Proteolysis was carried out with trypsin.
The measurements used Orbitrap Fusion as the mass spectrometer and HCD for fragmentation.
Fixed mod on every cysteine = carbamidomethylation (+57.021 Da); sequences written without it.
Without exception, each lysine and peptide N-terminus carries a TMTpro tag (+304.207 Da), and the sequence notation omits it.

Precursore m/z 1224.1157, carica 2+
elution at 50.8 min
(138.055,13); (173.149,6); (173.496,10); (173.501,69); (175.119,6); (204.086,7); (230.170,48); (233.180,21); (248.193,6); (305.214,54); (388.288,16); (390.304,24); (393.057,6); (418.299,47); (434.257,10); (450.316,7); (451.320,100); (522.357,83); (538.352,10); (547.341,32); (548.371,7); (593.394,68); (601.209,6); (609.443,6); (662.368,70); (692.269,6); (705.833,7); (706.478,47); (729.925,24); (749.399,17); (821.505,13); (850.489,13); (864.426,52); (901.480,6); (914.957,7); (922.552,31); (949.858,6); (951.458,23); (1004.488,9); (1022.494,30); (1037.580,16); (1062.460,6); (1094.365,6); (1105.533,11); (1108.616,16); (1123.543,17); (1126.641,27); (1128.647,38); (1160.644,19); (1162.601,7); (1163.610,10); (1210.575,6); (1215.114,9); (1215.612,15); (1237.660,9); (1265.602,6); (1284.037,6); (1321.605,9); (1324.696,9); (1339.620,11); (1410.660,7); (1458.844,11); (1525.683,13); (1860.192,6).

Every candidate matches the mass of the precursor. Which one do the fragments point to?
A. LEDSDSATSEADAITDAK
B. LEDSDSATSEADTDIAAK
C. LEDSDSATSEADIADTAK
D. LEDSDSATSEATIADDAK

It is B, LEDSDSATSEADTDIAAK. Looking at matched b and y ions, we get 19 for A, 22 for B, 19 for C and 17 for D.

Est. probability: 0.99
Labelled peaks: 305.214 tag ion; 390.304 a1; 418.299 b1; 451.320 y1; 522.357 y2; 547.341 b2; 593.394 y3; 662.368 b3; 706.478 y4; 749.399 b4; 821.505 y5; 864.426 b5; 922.552 y6; 951.458 b6; 1004.488 b7-H2O; 1022.494 b7; 1037.580 y7; 1105.533 b8-H2O; 1108.616 y8; 1123.543 b8; 1210.575 b9; 1215.114 prec-H2O(2+); 1215.612 prec-NH3(2+); 1237.660 y9; 1321.605 b10-H2O; 1324.696 y10; 1339.620 b10; 1410.660 b11; 1525.683 b12